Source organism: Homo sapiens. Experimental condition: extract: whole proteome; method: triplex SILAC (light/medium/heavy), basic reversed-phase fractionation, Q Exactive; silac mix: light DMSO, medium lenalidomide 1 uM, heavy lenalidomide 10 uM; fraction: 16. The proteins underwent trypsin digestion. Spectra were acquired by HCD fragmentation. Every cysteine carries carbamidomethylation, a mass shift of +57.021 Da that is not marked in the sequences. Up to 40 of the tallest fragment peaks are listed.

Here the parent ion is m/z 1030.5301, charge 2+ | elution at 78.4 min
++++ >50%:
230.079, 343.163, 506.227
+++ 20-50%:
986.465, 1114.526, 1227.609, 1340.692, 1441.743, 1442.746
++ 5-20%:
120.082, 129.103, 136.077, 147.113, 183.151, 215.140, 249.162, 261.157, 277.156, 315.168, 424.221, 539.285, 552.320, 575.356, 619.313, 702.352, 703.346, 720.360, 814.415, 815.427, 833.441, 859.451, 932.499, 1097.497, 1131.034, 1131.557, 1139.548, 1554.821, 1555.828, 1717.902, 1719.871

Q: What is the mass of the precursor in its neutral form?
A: 2059.046 Da; that is (m/z − 1.00728) times 2.

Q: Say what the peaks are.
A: 147.113: y1+ | 261.157: y2+ | 424.221: y3+ | 552.320: y4+ | 814.415: y6+ | 986.465: y8+ | 1114.526: y9+ | 1227.609: y10+ | 1340.692: y11+ | 1441.743: y12+ | 1554.821: y13+ | 1717.902: y14+ | 859.451: y14++ | 230.079: b2+ | 343.163: b3+ | 506.227: b4+ | 619.313: b5+ | 720.360: b6+ | 833.441: b7+ | 129.103: y1-H2O+ | 1097.497: y9-NH3+ | 702.352: b6-H2O+ | 815.427: b7-H2O+ | 315.168: a3+ | 215.140: internal IT | 249.162: internal IY-CO | 277.156: internal IY | 120.082: imm. F | 136.077: imm. Y | 1442.746: y12+ isotope | 1555.828: y13+ isotope

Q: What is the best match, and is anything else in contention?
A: NDIYITLLQGDFDKYNK
Confidence: 99%